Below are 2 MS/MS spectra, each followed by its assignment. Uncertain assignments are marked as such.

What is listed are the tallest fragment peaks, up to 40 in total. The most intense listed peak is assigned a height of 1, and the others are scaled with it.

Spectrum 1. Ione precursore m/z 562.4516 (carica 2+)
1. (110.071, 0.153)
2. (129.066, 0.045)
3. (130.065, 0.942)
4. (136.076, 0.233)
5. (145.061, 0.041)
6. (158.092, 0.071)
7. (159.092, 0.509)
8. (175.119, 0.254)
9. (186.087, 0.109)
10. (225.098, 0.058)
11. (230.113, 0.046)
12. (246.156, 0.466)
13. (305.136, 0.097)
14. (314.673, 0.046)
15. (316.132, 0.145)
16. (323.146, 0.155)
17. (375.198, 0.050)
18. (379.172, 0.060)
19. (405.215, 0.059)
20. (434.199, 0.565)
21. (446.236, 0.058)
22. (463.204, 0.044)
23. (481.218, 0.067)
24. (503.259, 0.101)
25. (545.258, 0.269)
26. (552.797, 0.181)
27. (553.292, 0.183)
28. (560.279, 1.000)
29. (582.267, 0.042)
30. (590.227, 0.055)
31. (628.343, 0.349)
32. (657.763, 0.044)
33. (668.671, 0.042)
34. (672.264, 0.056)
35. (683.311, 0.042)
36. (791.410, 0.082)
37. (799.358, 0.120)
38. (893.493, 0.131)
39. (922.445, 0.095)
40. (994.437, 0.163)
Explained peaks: none made
Proposed peptides: unknown

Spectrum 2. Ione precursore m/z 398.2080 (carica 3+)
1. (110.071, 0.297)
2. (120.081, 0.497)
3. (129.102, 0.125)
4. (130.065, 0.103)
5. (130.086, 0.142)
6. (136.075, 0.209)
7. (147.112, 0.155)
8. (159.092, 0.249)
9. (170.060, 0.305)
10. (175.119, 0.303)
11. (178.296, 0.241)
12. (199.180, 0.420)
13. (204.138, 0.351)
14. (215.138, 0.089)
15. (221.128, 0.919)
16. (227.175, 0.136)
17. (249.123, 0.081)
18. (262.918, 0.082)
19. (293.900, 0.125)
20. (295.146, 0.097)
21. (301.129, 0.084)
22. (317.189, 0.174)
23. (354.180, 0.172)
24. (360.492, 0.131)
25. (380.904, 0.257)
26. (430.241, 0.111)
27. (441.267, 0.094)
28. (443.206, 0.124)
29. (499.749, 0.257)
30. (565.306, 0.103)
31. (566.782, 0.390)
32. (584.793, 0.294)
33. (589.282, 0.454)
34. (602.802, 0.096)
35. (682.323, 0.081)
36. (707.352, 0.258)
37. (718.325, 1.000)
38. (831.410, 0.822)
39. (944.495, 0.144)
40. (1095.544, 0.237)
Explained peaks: y1 (175.119), y4 (589.282), y4^2 (295.146), y5 (718.325), y6 (831.410), y7 (944.495), b2 (249.123), a2 (221.128), internal LL-CO (199.180), internal LL (227.175), internal YH (301.129), imm(H) (110.071), imm(F) (120.081), imm(Y) (136.075)
Proposed peptides: {"TFLLEYHNR": "fairly confident, 85%"}
Formula: C55H81N15O15 | Bonds covered: 5 of 8

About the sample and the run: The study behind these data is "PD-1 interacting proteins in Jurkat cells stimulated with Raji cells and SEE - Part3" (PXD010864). This one is from Homo sapiens. Affinity purification-mass spectrometry of Twin-Strep-tagged PD-1 expressed in Jurkat T cells to define the PD-1 interactome after contact with Raji B cells, with or without PD-L1 and the superantigen SEE. Cells were lysed before or 2 and 5 min after contact, with untagged PD-1 Jurkat cells as specificity controls, in three biological replicates. The runs here are peak lists from data-dependent runs used for spectral library building. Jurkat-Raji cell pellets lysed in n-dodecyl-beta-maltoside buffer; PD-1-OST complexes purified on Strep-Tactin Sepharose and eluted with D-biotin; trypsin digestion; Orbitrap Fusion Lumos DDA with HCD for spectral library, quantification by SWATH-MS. The protease here was trypsin. These spectra were measured on Orbitrap Fusion Lumos. Note that fragments of known charge are reported as if singly charged.